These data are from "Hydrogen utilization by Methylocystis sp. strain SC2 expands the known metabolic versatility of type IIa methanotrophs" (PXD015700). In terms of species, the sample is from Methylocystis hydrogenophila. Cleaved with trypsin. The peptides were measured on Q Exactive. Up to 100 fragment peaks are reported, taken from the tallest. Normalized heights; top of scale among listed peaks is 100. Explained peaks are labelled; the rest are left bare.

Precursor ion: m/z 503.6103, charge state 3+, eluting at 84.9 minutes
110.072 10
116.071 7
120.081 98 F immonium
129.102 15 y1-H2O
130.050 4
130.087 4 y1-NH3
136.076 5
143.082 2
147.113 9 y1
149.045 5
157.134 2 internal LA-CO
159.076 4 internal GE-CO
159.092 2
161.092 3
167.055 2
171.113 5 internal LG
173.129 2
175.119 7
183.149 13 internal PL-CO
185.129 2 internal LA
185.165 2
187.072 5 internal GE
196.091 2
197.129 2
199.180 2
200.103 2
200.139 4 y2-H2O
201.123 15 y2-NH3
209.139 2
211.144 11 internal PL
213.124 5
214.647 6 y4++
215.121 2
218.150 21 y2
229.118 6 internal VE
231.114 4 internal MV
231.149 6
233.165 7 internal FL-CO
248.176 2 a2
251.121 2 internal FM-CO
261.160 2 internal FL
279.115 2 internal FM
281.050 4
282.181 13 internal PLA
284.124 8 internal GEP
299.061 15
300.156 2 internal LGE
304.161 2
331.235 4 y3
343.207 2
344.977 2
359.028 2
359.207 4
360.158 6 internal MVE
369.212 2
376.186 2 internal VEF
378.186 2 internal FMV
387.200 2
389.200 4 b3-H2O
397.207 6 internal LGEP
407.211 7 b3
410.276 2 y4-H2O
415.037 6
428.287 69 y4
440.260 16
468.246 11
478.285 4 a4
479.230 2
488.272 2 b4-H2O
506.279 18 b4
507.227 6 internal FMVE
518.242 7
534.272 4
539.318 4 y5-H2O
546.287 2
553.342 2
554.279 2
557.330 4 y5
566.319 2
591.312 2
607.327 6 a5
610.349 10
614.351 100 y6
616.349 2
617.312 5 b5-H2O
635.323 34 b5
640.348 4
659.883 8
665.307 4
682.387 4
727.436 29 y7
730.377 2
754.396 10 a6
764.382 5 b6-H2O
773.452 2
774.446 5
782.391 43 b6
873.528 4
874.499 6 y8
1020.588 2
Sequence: KFMVEFLGEPLAK, 99%
Elemental formula: C72H113N15O18S
Error: -1.2 ppm
Matched intensity: 75%
Bond coverage: 10 of 12
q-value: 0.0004
Order not fixed by the main ion series: K1-M3